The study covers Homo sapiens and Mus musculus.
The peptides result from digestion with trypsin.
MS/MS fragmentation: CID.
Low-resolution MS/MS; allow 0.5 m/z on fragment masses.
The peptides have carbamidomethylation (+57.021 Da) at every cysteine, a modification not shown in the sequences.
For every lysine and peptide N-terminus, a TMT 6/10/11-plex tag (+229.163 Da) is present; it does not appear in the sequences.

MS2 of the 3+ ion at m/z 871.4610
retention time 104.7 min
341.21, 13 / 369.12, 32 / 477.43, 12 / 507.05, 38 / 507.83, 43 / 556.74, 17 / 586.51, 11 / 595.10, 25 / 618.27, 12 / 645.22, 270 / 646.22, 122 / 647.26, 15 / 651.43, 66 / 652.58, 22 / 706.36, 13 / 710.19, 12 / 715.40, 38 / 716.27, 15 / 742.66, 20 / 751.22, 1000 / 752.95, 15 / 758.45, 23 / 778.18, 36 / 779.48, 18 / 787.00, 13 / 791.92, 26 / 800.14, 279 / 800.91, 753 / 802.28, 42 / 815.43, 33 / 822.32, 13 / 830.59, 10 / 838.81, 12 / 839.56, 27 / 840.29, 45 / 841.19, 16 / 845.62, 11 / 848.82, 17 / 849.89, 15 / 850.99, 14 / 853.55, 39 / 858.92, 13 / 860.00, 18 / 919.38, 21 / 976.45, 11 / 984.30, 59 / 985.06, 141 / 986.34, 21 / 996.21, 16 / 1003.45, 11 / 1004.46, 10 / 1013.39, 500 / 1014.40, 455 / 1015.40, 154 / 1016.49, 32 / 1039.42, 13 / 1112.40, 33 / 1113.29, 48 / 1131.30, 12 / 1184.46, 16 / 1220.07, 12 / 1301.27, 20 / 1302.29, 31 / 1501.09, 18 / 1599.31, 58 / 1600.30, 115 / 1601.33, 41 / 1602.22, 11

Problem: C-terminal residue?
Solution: Arginine [R].

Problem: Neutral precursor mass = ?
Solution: 2611.361 Da, obtained as 3 × (m/z − 1.00728).

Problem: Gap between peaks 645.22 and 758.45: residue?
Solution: For a gap of 113.23, the match is leucine or isoleucine (L/I), with residue mass 113.08.

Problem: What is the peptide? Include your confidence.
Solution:
#1 VTTSCPQQGLQAVPTGIPASSQR	0.99

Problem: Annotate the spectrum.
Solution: y6+ (645.22), y7+ (758.45), y8+ (815.43), y10+ (1013.39), y11+ (1112.40), b5+ (778.18), b11++ (715.40), b12++ (751.22), b13++ (800.91), b17++ (984.30), b7-NH3+ (986.34), y6+ isotope (646.22)

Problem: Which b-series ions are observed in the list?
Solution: b5, b11, b12, b13 and b17.